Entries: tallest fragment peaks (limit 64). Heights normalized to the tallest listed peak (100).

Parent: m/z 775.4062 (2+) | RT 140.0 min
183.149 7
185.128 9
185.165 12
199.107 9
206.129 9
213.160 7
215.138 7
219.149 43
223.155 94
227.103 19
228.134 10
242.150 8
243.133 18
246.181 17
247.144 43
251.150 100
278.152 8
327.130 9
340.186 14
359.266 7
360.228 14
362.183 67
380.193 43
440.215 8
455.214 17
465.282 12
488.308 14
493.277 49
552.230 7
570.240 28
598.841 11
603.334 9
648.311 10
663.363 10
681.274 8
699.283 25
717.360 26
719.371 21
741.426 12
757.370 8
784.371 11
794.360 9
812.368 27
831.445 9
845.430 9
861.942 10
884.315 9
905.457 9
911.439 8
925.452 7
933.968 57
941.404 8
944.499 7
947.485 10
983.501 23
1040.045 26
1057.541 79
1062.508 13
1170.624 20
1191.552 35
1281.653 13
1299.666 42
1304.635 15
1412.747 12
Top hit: HLELPELDDELVK 0.99
Modifications: none; Theoretical neutral mass: 1548.8035 Da; Matched intensity: 64%; Bonds covered: 9 of 12; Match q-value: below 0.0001; Protein: Trigger factor (tig, Q8KB57); Residues: 236-248
Annotation: b2+ = 251.15, a2+ = 223.16, y9+ = 1057.54, b3-H2O+ = 362.18, b4+ = 493.28, b3+ = 380.19, y11+ = 1299.67, b10+ = 1191.55, internal PELDD = 570.24, internal PELDDE = 699.28, b6+ = 719.37, y10+ = 1170.62, internal PE = 227.10, internal LE = 243.13, internal PELD = 455.21, y2+ = 246.18, b11+ = 1304.64, y4+ = 488.31, internal ELP = 340.19, b9+ = 1062.51, y11-H2O+ = 1281.65, internal LV-CO = 185.17, y12+ = 1412.75, a4+ = 465.28, b8+ = 947.49, y5+ = 603.33, y7+ = 831.45, internal PE-CO = 199.11, internal LV = 213.16, internal LE-CO = 215.14, y3+ = 359.27

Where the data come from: Sample origin: Chlorobaculum tepidum TLS. Recorded for this sample: material: whole cell lysate; time: 20 hours post incubation. Cleavage enzyme: trypsin. The fragmentation method was HCD.